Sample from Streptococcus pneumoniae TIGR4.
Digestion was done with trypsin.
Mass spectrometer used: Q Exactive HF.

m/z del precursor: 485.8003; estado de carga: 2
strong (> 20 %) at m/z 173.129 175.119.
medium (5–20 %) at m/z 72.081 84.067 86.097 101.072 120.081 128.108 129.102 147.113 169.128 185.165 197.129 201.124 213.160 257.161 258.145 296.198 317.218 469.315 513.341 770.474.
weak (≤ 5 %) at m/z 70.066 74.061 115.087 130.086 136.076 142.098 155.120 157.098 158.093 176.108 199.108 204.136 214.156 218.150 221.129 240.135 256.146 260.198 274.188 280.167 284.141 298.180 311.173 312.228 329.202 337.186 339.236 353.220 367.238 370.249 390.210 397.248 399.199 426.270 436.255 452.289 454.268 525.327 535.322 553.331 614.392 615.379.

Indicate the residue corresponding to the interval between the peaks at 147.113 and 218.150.
Delta = 71.037; match: alanine (A) (residue mass 71.037).

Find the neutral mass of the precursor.
969.586 Da [(m/z − 1.00728) × 2].

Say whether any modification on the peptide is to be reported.
No, nothing to report.

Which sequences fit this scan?
TVGVTPVVAK (99%)

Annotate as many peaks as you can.
ion	m/z
a2	173.129
b2	201.124
y5	513.341
immonium V	72.081
y1-H2O	129.102
b3	258.145
y8	770.474
int. PVV	296.198
int. PV	197.129
y3	317.218
y1	147.113
y2	218.150
y6	614.392
immonium P	70.066
a1	74.061
int. VTPV	397.248
y1-NH3	130.086
int. VG	157.098
y9-H2O 2+	426.270
int. TP	199.108
b3-H2O	240.135

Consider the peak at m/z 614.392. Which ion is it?
m/z 614.392 is labelled y6, which refers to the last 6 residues (TPVVAK), charge 1+.

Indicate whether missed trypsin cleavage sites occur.
No missed sites.

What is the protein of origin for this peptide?
RNA methyltransferase, TrmH family, group 3 (SP_1457, A0A0H2UQY3), residues 131 to 140.